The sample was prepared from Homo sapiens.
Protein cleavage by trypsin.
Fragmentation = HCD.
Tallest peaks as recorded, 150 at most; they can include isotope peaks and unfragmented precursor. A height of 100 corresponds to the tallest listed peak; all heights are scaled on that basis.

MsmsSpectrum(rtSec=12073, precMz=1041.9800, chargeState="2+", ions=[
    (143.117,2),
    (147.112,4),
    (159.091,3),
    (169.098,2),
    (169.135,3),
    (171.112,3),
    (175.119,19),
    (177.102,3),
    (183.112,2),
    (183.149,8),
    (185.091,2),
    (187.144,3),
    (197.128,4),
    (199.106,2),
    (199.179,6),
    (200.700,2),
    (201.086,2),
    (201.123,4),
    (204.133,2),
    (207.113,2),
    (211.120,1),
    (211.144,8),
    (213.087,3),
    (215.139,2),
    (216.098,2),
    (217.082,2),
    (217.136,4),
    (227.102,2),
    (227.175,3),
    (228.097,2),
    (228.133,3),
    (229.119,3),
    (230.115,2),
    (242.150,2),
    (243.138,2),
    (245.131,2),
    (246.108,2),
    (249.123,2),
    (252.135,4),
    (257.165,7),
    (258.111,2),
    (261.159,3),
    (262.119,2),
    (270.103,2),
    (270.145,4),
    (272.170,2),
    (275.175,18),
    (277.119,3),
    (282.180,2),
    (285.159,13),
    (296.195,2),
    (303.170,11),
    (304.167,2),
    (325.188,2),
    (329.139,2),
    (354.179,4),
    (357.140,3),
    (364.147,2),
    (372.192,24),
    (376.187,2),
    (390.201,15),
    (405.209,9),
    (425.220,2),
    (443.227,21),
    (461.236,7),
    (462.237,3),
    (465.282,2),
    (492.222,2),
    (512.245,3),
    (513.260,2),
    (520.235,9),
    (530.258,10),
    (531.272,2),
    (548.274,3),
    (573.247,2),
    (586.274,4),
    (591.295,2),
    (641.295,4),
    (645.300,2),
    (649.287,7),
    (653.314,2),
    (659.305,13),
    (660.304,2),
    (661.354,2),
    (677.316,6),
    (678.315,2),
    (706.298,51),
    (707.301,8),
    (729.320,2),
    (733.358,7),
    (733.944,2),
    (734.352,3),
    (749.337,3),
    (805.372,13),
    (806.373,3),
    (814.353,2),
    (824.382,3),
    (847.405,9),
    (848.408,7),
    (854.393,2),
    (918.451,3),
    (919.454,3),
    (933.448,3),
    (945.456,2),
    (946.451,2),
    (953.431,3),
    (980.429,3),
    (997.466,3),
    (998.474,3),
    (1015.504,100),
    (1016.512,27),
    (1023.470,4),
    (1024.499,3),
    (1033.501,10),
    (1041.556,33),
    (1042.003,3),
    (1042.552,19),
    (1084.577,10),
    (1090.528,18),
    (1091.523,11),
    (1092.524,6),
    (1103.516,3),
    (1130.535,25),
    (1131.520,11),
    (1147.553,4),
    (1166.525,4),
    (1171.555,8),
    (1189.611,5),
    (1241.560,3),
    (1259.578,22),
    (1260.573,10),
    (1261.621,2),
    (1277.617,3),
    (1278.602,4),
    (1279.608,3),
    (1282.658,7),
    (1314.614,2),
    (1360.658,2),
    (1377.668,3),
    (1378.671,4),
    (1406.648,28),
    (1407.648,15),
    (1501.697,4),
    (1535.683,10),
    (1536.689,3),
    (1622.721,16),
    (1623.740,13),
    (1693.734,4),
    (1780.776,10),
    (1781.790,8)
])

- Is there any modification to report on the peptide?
  Yes. Modification list: acetylation on the N-terminus.

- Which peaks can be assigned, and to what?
  175.119 [y1], 304.167 [y2], 405.209 [y3], 520.235 [y4], 649.287 [y5], 706.298 [y6], 805.372 [y7], 918.451 [y8], 1015.504 [y9], 1130.535 [y10], 1259.578 [y11], 1406.648 [y12], 1535.683 [y13], 1622.721 [y14], 1693.734 [y15], 1780.776 [y16], 303.170 [b2], 390.201 [b3], 461.236 [b4], 548.274 [b5], 677.316 [b6], 824.382 [b7], 953.431 [b8], 1278.602 [b11], 1377.668 [b12], 998.474 [y9-NH3], 1241.560 [y11-H2O], 285.159 [b2-H2O], 372.192 [b3-H2O], 443.227 [b4-H2O], 530.258 [b5-H2O], 659.305 [b6-H2O], 275.175 [a2], 183.149 [int. PL-CO], 185.091 [int. DP-CO], 211.144 [int. PL], 213.087 [int. DP], 217.082 [int. SE], 228.097 [int. SAS-H2O], 246.108 [int. SAS], 249.123 [int. EF-CO], 277.119 [int. EF], 462.237 [b4 M+1], 660.304 [b6-H2O M+1], 678.315 [b6 M+1], 707.301 [y6 M+1], 806.373 [y7 M+1], 919.454 [y8 M+1], 1016.512 [y9 M+1], 1260.573 [y11 M+1], 1279.608 [b11 M+1], 1378.671 [b12 M+1], 1407.648 [y12 M+1], 1536.689 [y13 M+1], 1781.790 [y16 M+1]

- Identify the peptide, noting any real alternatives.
  (ac)-LFSASEFEDPLVGEDTER - confident

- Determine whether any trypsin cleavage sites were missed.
  It has none.

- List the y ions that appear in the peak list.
  y1, y2, y3, y4, y5, y6, y7, y8, y9, y10, y11, y12, y13, y14, y15 and y16.

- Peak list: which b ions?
  b2, b3, b4, b5, b6, b7, b8, b11 and b12.